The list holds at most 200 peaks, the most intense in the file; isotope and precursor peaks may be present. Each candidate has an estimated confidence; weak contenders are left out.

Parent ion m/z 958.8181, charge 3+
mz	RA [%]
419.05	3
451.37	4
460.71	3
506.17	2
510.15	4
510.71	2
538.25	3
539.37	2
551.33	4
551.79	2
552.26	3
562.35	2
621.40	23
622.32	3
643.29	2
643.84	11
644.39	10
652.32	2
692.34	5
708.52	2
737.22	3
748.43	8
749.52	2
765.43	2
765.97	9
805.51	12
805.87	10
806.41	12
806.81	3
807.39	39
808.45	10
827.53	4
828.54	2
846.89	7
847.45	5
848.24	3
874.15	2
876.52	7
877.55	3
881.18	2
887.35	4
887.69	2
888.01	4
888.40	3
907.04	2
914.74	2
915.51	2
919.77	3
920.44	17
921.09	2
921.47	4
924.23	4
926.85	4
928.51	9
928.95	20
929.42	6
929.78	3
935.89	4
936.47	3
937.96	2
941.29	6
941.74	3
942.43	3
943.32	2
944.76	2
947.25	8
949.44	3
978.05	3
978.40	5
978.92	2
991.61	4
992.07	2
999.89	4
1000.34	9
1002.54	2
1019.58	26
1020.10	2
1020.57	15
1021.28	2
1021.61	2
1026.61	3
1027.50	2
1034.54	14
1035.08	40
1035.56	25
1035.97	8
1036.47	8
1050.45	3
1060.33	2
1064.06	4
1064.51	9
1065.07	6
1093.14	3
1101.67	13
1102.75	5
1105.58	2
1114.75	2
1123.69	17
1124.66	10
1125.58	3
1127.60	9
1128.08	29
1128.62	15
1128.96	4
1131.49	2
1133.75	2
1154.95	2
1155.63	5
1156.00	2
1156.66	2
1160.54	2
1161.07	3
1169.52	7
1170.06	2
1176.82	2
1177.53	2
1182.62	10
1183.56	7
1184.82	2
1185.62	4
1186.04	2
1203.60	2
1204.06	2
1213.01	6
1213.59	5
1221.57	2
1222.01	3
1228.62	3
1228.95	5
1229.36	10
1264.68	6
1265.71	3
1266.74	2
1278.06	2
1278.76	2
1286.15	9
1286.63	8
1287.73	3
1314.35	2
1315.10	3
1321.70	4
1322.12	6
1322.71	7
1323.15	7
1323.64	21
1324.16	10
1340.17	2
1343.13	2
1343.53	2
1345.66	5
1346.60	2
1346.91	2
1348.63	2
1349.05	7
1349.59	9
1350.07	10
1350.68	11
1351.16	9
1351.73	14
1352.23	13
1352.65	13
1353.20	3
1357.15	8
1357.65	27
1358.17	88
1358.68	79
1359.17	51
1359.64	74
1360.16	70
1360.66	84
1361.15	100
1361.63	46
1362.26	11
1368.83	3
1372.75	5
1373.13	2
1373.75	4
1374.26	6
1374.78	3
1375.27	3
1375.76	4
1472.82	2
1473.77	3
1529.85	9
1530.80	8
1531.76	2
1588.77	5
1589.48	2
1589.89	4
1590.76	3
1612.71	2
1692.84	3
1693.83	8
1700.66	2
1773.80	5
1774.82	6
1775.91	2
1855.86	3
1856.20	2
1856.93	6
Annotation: none made
Possible sequences: unknown
Observed mass: 2873.432 Da

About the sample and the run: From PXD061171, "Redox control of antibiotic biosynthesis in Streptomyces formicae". In terms of species, the sample is from Streptomyces formicae. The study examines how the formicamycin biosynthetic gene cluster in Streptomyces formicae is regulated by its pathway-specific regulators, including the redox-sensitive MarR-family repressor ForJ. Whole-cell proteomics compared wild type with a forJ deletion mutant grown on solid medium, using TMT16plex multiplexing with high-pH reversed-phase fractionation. The sample: material: whole-cell biomass; medium: SFM agar; time: 5 days growth. Protease used: trypsin. Spectra from Orbitrap Eclipse, fragmentation method CID. Low-resolution MS/MS; allow 0.5 m/z on fragment masses.